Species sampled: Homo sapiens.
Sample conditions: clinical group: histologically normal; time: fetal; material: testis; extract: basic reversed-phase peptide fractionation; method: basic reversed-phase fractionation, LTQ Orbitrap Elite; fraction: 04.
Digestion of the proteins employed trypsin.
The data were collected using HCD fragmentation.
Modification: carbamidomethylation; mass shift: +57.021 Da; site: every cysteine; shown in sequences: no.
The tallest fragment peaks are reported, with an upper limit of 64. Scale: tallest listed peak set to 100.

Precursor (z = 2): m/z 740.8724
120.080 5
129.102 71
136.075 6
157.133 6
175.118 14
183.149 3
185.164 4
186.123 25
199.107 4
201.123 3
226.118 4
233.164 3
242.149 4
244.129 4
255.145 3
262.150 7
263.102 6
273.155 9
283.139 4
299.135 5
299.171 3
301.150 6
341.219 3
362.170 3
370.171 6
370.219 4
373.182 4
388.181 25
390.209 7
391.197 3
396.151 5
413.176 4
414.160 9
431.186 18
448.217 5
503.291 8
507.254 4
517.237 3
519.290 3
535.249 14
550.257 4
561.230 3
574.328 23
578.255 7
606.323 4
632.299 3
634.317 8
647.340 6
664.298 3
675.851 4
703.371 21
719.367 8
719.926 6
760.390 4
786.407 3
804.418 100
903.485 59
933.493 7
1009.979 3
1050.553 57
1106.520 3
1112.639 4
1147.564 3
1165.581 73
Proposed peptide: (carb)-SGKDFVTEALQSR
Est. probability: 0.99
Molecular formula: C62H101N19O23 | Theoretical neutral mass: 1479.7318 Da | Mass error: -1.0 ppm | Intensity explained: 68% | Protein match: Phosphomevalonate kinase (PMVK, Q15126) | Location: 20-32 | Order not shown by the fragments: none
Fragment annotation: y1 = 175.12, y2 = 262.15, y3 = 390.21, y4 = 503.29, y5 = 574.33, y6 = 703.37, y7 = 804.42, y8 = 903.49, y9 = 1050.55, y10 = 1165.58, y11²⁺ = 647.34, y12²⁺ = 675.85, b4 = 431.19, b5 = 578.26, y3-NH3 = 373.18, y7-H2O = 786.41, y10-H2O = 1147.56, b3-NH3 = 299.14, b4-H2O = 413.18, b4-NH3 = 414.16, b5-NH3 = 561.23, a5 = 550.26, internal-GK = 186.12, internal-VT = 201.12, internal-LQ = 242.15, internal-KD = 244.13, internal-DF = 263.10, internal-GKD = 301.15, internal-DFV = 362.17, internal-KDF = 391.20, internal-GKDF = 448.22, F immonium = 120.08